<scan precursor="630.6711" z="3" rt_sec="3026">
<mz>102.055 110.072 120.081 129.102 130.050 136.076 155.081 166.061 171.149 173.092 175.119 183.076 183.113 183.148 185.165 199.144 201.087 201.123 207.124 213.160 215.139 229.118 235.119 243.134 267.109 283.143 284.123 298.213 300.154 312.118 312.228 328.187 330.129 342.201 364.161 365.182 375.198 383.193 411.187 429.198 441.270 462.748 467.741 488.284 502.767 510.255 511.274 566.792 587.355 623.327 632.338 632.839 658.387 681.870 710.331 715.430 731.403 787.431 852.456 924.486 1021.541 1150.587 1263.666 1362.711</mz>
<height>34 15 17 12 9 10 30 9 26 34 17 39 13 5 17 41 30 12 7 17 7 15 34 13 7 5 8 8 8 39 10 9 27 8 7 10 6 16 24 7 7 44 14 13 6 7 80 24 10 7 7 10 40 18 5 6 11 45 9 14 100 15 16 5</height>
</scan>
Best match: EAEVVVLEPHEAVLAER (confident)
Monoisotopic mass: 1888.9894 Da; Precursor mass error: +1.1 ppm; Explained intensity: 84%; Backbone bonds with an ion: 14 of 16; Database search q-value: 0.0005
Assignments: y1+ = 175.119, y3+ = 375.198, y4+ = 488.284, y5+ = 587.355, y6+ = 658.387, y7+ = 787.431, y8+ = 924.486, y8++ = 462.748, y9+ = 1021.541, y9++ = 511.274, y10+ = 1150.587, y11+ = 1263.666, y11++ = 632.338, y12++ = 681.870, y13++ = 731.403, b2+ = 201.087, b3+ = 330.129, b4+ = 429.198, y10-H2O++ = 566.792, y11-H2O++ = 623.327, b2-H2O+ = 183.076, b3-H2O+ = 312.118, b4-H2O+ = 411.187, b5-H2O+ = 510.255, a1+ = 102.055, a2+ = 173.092, internal VV-CO = 171.149, internal VL-CO = 185.165, internal VV = 199.144, internal EV-CO = 201.123, internal PH-CO = 207.124, internal VL = 213.160, internal LE-CO = 215.139, internal EV = 229.118, internal PH = 235.119, internal LE = 243.134, internal HE = 267.109, internal VVV = 298.213, internal AEV = 300.154, internal VVL = 312.228, internal EVV = 328.187, internal VLE = 342.201, internal EPH = 364.161, internal VVLE = 441.270, imm(H) = 110.072, y11++ isotope = 632.839

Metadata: For digestion, trypsin was used. Instrument for these spectra: Q Exactive.